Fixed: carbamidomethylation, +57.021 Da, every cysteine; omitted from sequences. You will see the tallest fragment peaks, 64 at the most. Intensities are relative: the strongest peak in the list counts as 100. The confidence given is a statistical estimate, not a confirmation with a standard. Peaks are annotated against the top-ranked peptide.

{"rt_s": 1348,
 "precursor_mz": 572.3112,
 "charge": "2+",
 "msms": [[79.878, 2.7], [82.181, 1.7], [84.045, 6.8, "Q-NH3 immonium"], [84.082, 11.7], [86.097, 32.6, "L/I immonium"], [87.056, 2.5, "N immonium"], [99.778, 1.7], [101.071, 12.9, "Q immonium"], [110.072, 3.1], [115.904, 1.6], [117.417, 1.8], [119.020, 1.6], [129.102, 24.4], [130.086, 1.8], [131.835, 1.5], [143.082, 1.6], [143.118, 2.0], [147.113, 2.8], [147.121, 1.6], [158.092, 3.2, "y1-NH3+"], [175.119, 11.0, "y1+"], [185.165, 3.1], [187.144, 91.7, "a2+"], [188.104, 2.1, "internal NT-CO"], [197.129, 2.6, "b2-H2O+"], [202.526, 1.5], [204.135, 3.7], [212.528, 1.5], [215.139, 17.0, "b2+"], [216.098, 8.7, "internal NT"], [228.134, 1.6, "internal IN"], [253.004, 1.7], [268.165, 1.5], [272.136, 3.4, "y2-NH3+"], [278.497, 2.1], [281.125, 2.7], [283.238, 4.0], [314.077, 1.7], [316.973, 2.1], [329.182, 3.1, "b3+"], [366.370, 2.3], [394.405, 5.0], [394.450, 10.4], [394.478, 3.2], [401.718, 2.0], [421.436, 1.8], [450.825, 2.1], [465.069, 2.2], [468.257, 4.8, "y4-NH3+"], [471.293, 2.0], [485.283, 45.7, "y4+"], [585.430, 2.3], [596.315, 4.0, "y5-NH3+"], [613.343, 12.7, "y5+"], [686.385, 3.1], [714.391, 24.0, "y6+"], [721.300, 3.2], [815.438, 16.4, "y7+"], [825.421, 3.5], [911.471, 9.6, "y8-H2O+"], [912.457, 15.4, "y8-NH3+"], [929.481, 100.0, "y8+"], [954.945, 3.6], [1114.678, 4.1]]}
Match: TINTTQPVNR 99%
PTMs: none
Formula: C47H82N16O17
Theoretical neutral mass: 1142.6044 Da
Mass error: +3.0 ppm
Explained intensity: 76%
Bonds covered: 6 of 9
Observed mass: 1142.608 Da
Residues whose order the peaks leave open: T1-I2, P7-N9

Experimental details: Species sampled: Schistosoma mansoni. Recorded for this sample: material: esophageal fragment; time: adult, 45 days after mouse infection. The protein sample was treated with trypsin for digestion.